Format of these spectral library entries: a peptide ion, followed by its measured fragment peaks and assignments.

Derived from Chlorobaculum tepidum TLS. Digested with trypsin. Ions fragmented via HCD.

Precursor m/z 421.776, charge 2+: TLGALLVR
744.39(100),
534.25(65),
187.14(60) a2+,
647.34(57),
628.41(53) y6+,
183.15(48),
304.16(41),
211.14(18),
372.70(17),
215.14(8) b2+,
727.37(8),
364.19(7),
287.14(7),
433.20(7),
242.15(7) internal-LGA,
363.69(6),
629.33(6),
500.36(5) y4+,
231.10(5),
269.12(5),
517.23(5),
312.19(4),
441.23(4),
355.23(4) internal-LGAL,
571.39(3) y5+,
195.11(3),
387.27(3) y3+,
197.13(3) b2-H2O+,
398.17(3),
730.42(3),
203.10(3),
741.50(3) y7+,
360.14(3),
726.38(3),
294.18(3),
700.36(2),
257.16(2) y2-NH3+,
490.23(2),
259.09(2),
499.22(2),
416.18(2),
570.28(2),
272.16(2) b3+,
308.20(2),
241.08(2),
501.31(2),
327.24(2),
370.25(2) y3-NH3+,
326.17(2),
226.12(2),
213.09(2),
252.10(2),
611.39(2) y6-NH3+,
304.18(2),
516.24(2),
454.30(1),
684.36(1),
274.19(1) y2+,
286.15(1),
602.36(1),
544.24(1),
213.16(1),
631.31(1),
538.29(1),
270.11(1),
341.22(1),
395.23(1),
227.10(1)
Certainty: confident, 99%

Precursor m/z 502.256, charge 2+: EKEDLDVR
274.19(100) y2+,
746.37(42) y6+,
240.13(25) b2-H2O+,
299.06(21),
617.33(19) y5+,
493.25(9) p-H2O++,
389.21(9) y3+,
415.04(8),
437.74(6) y7++,
484.21(6) b4-H2O+,
222.12(5),
344.98(5),
351.17(5),
728.36(5) y6-H2O+,
369.18(5) b3-H2O+,
359.03(4),
712.31(4) b6-H2O+,
387.19(3) b3+,
257.16(3) y2-NH3+,
286.14(3),
601.28(3),
191.12(3),
195.11(3),
484.25(3),
258.14(2) b2+,
223.11(2),
569.30(2),
189.09(2),
756.35(2),
239.09(2),
442.73(2),
720.34(2),
599.23(2),
226.12(2),
229.12(2) internal-DL,
419.21(2),
360.68(2),
1001.80(2),
422.90(1),
268.21(1),
323.17(1),
360.60(1),
360.65(1),
213.12(1),
725.64(1),
401.16(1),
409.71(1),
429.22(1) y7-NH3++,
461.73(1),
224.78(1),
188.91(1)
Certainty: confident, 99%

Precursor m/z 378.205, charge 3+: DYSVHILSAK
251.10(100) a2+,
324.17(39) internal-SVH,
334.71(30) y6++,
418.27(29) y4+,
305.18(26) y3+,
223.16(26) internal-HI-CO,
531.35(23) y5+,
251.15(22) internal-HI,
218.15(17) y2+,
188.07(16),
668.41(16) y6+,
306.16(16) internal-SVH-H2O,
206.08(14),
237.13(14) internal-VH,
233.09(12),
346.22(12),
261.09(10) b2-H2O+,
437.25(9) internal-SVHI,
231.11(8),
201.12(8) y2-NH3+,
191.08(7),
235.14(7),
364.23(7) internal-HIL,
427.76(7) y8++,
504.29(6),
550.34(6),
279.10(6) b2+,
309.12(6),
185.09(6),
216.06(5),
400.26(5) y4-H2O+,
401.29(5),
233.16(5),
1000.19(5),
234.08(5),
267.12(5),
1000.03(5),
314.21(5) internal-ILS,
220.11(4),
540.31(4),
227.10(4),
350.22(4) internal-VHI,
199.18(4),
360.06(4),
260.20(4),
279.97(3),
287.17(3) y3-H2O+,
344.37(3)
Certainty: confident, 99%